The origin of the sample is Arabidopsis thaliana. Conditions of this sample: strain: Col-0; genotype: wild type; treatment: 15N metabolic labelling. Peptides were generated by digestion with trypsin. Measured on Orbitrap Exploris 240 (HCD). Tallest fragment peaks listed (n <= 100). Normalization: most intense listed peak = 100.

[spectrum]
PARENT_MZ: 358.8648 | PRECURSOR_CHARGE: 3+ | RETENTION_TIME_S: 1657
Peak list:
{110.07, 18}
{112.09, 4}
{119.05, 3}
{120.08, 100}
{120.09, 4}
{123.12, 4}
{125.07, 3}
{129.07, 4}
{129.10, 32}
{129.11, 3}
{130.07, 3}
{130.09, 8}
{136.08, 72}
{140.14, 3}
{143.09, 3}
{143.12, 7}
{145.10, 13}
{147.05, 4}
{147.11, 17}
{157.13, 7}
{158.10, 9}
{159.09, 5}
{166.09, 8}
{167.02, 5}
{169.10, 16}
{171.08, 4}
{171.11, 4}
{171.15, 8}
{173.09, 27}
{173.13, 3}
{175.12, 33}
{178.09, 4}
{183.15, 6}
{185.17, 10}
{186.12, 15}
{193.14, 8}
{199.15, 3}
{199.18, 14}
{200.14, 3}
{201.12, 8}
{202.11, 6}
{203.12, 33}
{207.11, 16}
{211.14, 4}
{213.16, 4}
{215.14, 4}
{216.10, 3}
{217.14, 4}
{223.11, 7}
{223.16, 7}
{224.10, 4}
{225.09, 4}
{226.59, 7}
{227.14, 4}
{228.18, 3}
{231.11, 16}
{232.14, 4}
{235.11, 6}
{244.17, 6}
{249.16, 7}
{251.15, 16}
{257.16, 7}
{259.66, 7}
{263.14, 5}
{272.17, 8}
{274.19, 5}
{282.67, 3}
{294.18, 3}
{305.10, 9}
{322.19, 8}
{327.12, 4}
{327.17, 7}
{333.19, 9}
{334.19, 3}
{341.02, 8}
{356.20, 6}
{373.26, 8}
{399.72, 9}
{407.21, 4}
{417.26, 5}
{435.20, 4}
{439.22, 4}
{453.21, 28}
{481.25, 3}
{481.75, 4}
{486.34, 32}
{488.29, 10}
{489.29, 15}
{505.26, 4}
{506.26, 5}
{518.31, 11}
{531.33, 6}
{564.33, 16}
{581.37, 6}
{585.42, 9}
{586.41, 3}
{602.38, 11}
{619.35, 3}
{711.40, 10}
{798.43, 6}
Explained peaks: 112.09 [imm. R-NH3] | 120.08 [imm. F] | 129.11 [imm. R] | 136.08 [imm. Y] | 175.12 [y1] | 249.16 [a2] | 282.67 [y4^2] | 356.20 [y5^2] | 399.72 [y6^2] | 417.26 [y3] | 481.25 [y7^2] | 564.33 [y4] | 711.40 [y5] | 798.43 [y6]
Peptide: LYSFFNKR
Confidence in the match: 99%
Other candidates: none
Modified residues: none | Calculated mass: 1073.5658 Da | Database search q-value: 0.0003 | Precursor neutral mass: 1073.573 Da